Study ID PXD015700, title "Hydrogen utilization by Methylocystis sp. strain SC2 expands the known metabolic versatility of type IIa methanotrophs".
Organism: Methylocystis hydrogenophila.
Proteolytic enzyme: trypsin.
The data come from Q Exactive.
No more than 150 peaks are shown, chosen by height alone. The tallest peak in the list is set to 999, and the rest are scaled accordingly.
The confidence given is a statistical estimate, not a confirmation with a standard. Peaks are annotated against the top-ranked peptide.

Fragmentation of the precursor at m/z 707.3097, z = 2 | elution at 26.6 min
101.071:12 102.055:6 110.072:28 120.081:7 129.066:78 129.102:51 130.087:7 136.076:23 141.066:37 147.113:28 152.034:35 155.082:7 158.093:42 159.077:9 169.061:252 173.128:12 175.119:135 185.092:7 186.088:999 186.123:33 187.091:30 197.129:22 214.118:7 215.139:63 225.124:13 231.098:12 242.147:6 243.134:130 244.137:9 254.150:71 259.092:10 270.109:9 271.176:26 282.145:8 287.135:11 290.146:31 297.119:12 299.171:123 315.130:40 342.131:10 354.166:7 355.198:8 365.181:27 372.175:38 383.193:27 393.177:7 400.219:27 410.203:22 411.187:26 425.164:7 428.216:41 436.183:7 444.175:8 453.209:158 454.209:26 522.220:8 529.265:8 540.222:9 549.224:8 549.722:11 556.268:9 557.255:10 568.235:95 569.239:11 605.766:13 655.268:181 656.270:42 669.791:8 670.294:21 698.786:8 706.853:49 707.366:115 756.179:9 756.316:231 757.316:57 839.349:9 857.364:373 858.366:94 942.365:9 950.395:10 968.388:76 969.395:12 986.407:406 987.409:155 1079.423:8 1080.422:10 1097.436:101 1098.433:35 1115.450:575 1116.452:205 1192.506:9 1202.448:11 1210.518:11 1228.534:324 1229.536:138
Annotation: y1 175.119 | y2 290.146 | y3 453.209 | y4 568.235 | y5 655.268 | y6 756.316 | y7 857.364 | y8 986.407 | y9 1115.450 | y10 1228.534 | b2 186.088 | b3 299.171 | b4 428.216 | b5 557.255 | y3-NH3 436.183 | y7-H2O 839.349 | y8-H2O 968.388 | y9-H2O 1097.436 | y9-H2O^2+ 549.224 | y10-H2O 1210.518 | y10-H2O^2+ 605.766 | y11-H2O^2+ 669.791 | b2-NH3 169.061 | b3-NH3 282.145 | b4-H2O 410.203 | b4-NH3 411.187 | a2 158.093 | a3 271.176 | a4 400.219 | a5 529.265 | int IE-CO 215.139 | int IE-H2O 225.124 | int ET 231.098 | int IE 243.134 | int EE 259.092 | int IEE-H2O 354.166 | int IEE 372.175 | Q immonium 101.071 | E immonium 102.055 | Y immonium 136.076 | b2 isotope 187.091 | int IE isotope 244.137 | y3 isotope 454.209 | y4 isotope 569.239 | y5 isotope 656.270 | y6 isotope 757.316 | y7 isotope 858.366 | y8-H2O isotope 969.395 | y8 isotope 987.409 | y9-H2O isotope 1098.433 | y9 isotope 1116.452 | y10 isotope 1229.536
Ranking:
#1 GQIEETTSDYDR	near certain
Calculated mass: 1412.6056 Da
Precursor error: -0.5 ppm
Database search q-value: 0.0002
Order taken from the database: G1-Q2